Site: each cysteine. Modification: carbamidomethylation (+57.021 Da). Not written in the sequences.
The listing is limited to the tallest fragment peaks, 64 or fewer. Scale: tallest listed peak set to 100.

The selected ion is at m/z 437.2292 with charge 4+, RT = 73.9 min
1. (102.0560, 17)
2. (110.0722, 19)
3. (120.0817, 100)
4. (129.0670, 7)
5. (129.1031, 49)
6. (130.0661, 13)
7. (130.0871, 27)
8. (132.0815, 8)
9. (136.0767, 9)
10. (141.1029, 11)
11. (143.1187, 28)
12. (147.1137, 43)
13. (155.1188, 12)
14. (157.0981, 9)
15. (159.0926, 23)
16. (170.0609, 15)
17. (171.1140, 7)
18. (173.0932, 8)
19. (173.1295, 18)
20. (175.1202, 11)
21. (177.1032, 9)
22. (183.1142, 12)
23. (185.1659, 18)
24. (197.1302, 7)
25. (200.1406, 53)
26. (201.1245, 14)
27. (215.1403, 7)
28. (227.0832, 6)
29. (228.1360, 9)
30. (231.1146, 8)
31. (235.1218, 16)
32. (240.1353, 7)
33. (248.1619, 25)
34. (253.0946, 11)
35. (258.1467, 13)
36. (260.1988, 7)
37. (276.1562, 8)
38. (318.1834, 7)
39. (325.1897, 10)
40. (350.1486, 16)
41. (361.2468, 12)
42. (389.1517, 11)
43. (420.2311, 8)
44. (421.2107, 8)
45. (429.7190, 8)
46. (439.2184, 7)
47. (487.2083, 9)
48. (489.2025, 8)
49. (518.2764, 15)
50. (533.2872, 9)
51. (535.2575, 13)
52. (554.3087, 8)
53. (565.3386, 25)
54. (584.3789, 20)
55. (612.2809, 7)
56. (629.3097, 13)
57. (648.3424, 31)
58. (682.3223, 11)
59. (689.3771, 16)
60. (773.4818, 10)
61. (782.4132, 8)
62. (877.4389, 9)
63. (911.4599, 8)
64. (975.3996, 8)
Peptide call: IVGLPHDHPDFEIEK (0.90)
Formula: C80H120N20O24
Calculated mass: 1744.8784 Da
Precursor mass error: +5.3 ppm
Matched intensity: 39%
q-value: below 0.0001
Protein match: Heat shock protein homolog SSE1 (MSI3, Q96VB9)
Location: 71-85
Taxon: Candida albicans
Measured neutral mass: 1744.888 Da
Order not fixed by the main ion series: I1-L4, P5-H8, P9-F11, E12-I13
Matched peaks:
imm. F: 120.0817
y1-H2O: 129.1031
y1: 147.1137
y1-NH3: 130.0871
imm. H: 110.0722
a2: 185.1659
imm. E: 102.0560
int(PHD): 350.1486
y4: 518.2764
y2-NH3(2+): 130.0661
y2-H2O: 258.1467
y11(2+): 682.3223
int(PHDH): 487.2083
y7: 877.4389
y2: 276.1562
int(PDFE): 489.2025
y7(2+): 439.2184

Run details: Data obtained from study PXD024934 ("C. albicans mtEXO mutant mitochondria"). Biological source: Candida albicans. The sample: material: isolated mitochondria; extract: FASP trypsin digest. Peptides were produced with trypsin as the protease. The instrument was LTQ Orbitrap Elite, and the fragmentation method was HCD.